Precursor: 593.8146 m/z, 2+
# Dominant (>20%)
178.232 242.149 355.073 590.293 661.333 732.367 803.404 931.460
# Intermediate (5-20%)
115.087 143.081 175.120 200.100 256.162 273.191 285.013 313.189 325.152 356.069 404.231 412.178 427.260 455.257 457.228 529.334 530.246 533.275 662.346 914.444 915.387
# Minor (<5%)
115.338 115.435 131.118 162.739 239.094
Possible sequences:
1) VAAAAAAAEATGGR	very high, 99%
Molecular formula: C48H83N17O18 | Calculated monoisotopic mass: 1185.6102 Da | Precursor mass error: +3.7 ppm | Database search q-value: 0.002 | Observed mass: 1185.615 Da | Termini: one end was not made by the enzyme
Labelled peaks: 803.404 is y9, 732.367 is y8, 661.333 is y7, 590.293 is y6, 242.149 is b3, 313.189 is b4, 175.120 is y1, 115.087 is internal AA-CO, 143.081 is internal AA

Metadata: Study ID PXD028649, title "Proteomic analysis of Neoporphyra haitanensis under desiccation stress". Material from Pyropia haitanensis was analysed. Peptides were produced with trypsin as the protease. Mass spectrometer: Orbitrap Fusion Lumos. Fragmentation method: HCD.